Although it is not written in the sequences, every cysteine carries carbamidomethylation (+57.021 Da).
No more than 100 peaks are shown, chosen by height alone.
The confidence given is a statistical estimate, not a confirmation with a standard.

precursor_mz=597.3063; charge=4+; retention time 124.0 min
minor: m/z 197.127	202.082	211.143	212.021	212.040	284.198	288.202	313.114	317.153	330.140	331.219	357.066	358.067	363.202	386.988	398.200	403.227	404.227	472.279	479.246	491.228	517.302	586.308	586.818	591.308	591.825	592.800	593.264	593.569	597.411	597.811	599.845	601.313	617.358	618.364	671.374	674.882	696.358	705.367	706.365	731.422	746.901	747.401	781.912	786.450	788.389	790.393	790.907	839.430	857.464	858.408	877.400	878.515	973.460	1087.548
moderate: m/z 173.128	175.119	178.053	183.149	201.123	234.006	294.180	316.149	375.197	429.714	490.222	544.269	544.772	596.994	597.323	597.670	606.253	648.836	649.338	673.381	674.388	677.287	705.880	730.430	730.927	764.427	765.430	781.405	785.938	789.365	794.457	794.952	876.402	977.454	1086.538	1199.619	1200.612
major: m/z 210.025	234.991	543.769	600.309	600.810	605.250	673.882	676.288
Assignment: LGHDNLHAVELPLTSLADDAER
Est. probability: 99%
Chemical formula: C102H164N30O36 | Theoretical neutral mass: 2385.1925 Da | Precursor mass error: +1.5 ppm | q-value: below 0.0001 | Neutral mass: 2385.196 Da | Residues whose order the peaks leave open: L1-A8, A20-E21
Fragment ions:
ion	m/z
y_1+	175.119
y_3+	375.197
y_4+	490.222
y_5+	605.250
y_6+	676.288
y_7+	789.365
y_8+	876.402
y_9+	977.454
b_8+	858.408
b_8++	429.714
b_9++	479.246
b_10+	1086.538
b_10++	543.769
b_11+	1199.619
b_11++	600.309
b_12++	648.836
b_11-H2O++	591.308
b_14-H2O++	746.901
b_15-NH3++	790.907
p-H2O++++	592.800
int SL-CO	173.128
int LP-CO	183.149
int SL	201.123
int LP	211.143
y_4+ M+1	491.228
b_10++ M+1	544.269
b_10++ M+2	544.772
b_11++ M+1	600.810
b_11++ M+2	601.313
y_5+ M+1	606.253
b_12++ M+1	649.338
y_6+ M+1	677.287
b_14-H2O++ M+1	747.401
y_8+ M+1	877.400
b_10+ M+1	1087.548

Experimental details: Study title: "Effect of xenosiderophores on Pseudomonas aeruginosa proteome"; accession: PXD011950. The sample was taken from Pseudomonas aeruginosa PAO1. Recorded for this sample: strain: PAO1; material: cell lysate; medium: iron-starvation medium. The enzyme used for digestion was trypsin. The measurements were made on Q Exactive.